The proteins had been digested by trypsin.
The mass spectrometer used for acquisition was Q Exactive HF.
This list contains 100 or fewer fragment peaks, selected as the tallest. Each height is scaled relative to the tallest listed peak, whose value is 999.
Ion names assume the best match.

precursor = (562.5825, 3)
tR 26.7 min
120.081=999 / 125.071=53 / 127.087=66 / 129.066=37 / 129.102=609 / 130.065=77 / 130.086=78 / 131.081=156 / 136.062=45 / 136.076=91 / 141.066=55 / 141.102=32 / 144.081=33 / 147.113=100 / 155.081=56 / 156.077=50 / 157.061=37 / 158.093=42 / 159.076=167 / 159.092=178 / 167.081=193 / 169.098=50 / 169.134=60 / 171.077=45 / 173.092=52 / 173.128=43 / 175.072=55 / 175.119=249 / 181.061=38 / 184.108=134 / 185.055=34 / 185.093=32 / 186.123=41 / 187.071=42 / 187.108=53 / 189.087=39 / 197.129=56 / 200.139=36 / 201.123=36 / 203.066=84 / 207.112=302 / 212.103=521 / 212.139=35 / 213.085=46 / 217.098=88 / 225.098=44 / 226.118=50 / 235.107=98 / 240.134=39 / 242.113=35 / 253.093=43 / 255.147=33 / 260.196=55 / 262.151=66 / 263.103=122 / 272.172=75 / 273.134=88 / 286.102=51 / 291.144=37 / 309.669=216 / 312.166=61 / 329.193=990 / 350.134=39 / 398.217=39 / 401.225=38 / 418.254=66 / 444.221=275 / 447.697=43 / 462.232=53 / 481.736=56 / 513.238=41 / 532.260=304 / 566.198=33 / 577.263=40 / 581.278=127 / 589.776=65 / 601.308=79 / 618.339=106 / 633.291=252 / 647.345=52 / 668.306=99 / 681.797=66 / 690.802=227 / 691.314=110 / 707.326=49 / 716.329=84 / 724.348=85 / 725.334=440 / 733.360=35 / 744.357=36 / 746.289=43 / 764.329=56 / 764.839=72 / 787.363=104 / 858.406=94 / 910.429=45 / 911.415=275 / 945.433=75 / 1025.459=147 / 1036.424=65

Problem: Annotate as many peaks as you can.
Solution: 175.119 [y1], 262.151 [y2], 418.254 [y3], 309.669 [y5^2+], 733.360 [y6], 481.736 [y9^2+], 532.260 [y10^2+], 589.776 [y11^2+], 633.291 [y12^2+], 690.802 [y13^2+], 159.076 [b2], 158.093 [y1-NH3], 401.225 [y3-NH3], 601.308 [y5-NH3], 716.329 [y6-NH3], 787.363 [y7-NH3], 858.406 [y8-NH3], 945.433 [y9-NH3], 681.797 [y13-H2O^2+], 141.066 [b2-H2O], 131.081 [a2], 350.134 [internal SFD], 444.221 [internal AERS], 120.081 [imm. F]

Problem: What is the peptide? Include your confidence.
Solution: ASFDSDTSAADAERSR
ID confidence: secure, 99%
Also possible: none in contention